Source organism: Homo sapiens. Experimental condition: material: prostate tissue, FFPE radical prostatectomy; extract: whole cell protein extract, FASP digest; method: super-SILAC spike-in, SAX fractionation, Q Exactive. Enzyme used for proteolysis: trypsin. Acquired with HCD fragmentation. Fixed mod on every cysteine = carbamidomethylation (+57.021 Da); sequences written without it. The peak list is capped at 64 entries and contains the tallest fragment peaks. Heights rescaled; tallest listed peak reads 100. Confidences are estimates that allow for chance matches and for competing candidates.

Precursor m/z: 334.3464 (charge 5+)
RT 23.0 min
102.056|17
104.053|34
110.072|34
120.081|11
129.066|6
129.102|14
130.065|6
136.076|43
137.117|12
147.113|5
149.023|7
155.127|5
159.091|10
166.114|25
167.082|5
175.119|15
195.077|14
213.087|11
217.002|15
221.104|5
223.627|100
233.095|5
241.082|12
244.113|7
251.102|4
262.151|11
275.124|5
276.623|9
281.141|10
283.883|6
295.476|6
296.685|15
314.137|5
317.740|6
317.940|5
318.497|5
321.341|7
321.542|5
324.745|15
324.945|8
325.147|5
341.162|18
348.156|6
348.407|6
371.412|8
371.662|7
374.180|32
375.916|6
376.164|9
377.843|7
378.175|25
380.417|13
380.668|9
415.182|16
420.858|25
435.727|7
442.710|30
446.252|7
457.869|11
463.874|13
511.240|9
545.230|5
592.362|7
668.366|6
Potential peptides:
1) MEEEQHHWDDRR | 99%
Monoisotopic mass: 1666.6907 Da; Share of listed intensity explained: 43%; Protein match: Zinc finger RNA-binding protein (ZFR, Q96KR1); Location: 671-682; Neutral mass: 1666.696 Da
Fragment ions: 102.056: immonium E; 104.053: immonium M; 110.072: immonium H; 159.091: immonium W; 166.114: y2 2+; 175.119: y1; 223.627: y3 2+; 233.095: a2; 275.124: int HH; 281.141: y4 2+; 295.476: y6 3+; 341.162: y7 3+; 374.180: y5 2+; 442.710: y6 2+; 446.252: y3; 511.240: y7 2+